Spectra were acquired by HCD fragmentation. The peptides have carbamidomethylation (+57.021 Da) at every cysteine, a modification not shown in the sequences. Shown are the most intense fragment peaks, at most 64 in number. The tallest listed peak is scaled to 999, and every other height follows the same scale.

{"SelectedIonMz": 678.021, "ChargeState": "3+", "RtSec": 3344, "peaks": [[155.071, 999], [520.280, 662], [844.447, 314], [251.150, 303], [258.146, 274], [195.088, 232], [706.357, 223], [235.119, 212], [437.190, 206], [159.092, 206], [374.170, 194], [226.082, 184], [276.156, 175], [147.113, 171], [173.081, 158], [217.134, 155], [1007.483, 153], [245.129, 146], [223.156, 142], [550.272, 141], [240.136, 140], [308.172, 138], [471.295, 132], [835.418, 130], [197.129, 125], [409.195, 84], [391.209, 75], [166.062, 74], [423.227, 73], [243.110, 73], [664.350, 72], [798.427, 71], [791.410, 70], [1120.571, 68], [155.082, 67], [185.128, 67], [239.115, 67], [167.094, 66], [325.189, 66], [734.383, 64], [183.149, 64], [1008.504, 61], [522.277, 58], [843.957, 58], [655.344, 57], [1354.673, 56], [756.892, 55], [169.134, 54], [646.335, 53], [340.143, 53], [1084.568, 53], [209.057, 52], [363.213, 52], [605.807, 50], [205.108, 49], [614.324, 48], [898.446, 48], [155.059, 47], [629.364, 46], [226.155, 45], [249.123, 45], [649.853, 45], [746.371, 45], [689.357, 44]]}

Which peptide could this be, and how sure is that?
NQGHIKPHIDSVWPFEK (firm)

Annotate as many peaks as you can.
m/z 147.113: y1
m/z 276.156: y2
m/z 423.227: y3
m/z 520.280: y4
m/z 706.357: y5
m/z 1007.483: y8
m/z 1120.571: y9
m/z 1354.673: y11
m/z 798.427: y13 2+
m/z 243.110: b2
m/z 437.190: b4
m/z 550.272: b5
m/z 614.324: b11 2+
m/z 756.892: b13 2+
m/z 258.146: y2-H2O
m/z 226.082: b2-NH3
m/z 605.807: b11-NH3 2+
m/z 655.344: b12-NH3 2+
m/z 409.195: a4
m/z 522.277: a5
m/z 308.172: internal GHI
m/z 363.213: internal KPH
m/z 374.170: internal PFE
m/z 159.092: immonium W

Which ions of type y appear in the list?
y1, y2, y3, y4, y5, y8, y9, y11 and y13.

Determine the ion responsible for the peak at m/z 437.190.
That's b4 at m/z 437.190, in other words the first 4 residues (NQGH), charge 1+.

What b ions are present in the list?
b2, b4, b5, b11 and b13.

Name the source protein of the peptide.
Synaptic vesicle membrane protein VAT-1 homolog (VAT1, Q99536), residues 350 to 366.